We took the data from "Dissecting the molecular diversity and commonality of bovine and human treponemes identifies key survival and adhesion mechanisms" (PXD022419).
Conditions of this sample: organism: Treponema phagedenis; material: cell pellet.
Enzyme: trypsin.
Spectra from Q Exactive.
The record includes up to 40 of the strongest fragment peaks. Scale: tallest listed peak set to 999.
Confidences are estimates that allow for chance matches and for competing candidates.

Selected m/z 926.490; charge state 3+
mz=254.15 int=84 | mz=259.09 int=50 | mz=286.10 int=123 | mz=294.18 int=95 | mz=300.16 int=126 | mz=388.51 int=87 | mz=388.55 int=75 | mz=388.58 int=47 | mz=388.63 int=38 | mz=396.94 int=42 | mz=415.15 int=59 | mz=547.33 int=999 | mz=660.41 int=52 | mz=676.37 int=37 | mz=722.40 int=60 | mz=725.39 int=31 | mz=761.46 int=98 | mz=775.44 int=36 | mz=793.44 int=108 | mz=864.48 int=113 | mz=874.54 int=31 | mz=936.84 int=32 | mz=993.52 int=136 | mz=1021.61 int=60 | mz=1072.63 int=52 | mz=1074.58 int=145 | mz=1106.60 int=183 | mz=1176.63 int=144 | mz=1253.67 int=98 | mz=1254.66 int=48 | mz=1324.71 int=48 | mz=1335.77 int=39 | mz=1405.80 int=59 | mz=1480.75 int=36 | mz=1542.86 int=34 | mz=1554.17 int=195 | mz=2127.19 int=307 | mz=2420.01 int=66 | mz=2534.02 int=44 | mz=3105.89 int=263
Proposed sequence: SSEEFAPLFLNHAAEIFLTIPGVFK (prob. 90%)
Calculated mass: 2776.4476 Da; Cleavages seen: 9 of 24; Neutral mass: 2776.448 Da; Residues the ladder does not order: S1-A6, P7-N11, A13-I16, P21-V23, F24-K25
Assigned peaks: 254.15 PGV internal; 259.09 EE internal; 286.10 b3-H2O; 294.18 y2; 415.15 b4-H2O; 547.33 y5; 660.41 y6; 722.40 PLFLNH internal; 761.46 y7; 874.54 y8; 1021.61 y9; 1405.80 y13; 1542.86 y14; 2127.19 y19